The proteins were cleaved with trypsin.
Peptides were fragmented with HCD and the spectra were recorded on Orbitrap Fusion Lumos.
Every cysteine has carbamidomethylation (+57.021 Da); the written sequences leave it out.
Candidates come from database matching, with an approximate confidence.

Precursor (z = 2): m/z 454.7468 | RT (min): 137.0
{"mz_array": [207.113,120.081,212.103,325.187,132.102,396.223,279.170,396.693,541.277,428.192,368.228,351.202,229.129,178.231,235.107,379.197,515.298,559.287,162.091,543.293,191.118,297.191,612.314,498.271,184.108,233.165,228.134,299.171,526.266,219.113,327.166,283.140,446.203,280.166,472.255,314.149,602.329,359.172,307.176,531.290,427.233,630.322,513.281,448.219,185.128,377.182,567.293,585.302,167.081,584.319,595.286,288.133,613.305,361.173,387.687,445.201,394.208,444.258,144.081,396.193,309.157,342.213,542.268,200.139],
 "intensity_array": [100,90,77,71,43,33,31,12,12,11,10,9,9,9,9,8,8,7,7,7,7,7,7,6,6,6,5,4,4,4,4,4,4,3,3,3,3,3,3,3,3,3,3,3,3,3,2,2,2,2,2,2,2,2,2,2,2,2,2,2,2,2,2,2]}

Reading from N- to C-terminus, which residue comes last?
Leucine or isoleucine, written L/I.

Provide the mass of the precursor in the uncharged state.
From (m/z − 1.00728) × 2 we get 907.479 Da.

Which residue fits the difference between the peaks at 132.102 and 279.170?
The separation is 147.068, consistent with phenylalanine (F) at residue mass 147.068.

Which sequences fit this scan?
1. SFPNLAFI (secure)

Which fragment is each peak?
- 120.081: imm F
- 132.102: y1
- 184.108: internal PN-CO
- 185.128: internal LA
- 191.118: internal AF-CO
- 200.139: internal NL-CO
- 207.113: a2
- 212.103: internal PN
- 219.113: internal AF
- 228.134: internal NL
- 235.107: b2
- 279.170: y2
- 299.171: internal NLA
- 314.149: b3-H2O
- 325.187: internal PNL
- 359.172: internal FPN
- 396.223: internal PNLA
- 428.192: b4-H2O
- 446.203: b4
- 472.255: internal FPNL
- 531.290: a5
- 541.277: b5-H2O
- 543.293: internal PNLAF
- 559.287: b5
- 602.329: a6
- 612.314: b6-H2O
- 630.322: b6

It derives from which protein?
Prolargin (PRELP, P51888), residues 264 to 271.

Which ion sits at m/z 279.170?
m/z 279.170, ion y2, the last 2 residues (FI), charge 1+.

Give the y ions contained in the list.
y1 and y2.

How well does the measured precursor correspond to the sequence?
The error is -1.4 ppm relative to the theoretical m/z of 454.7475.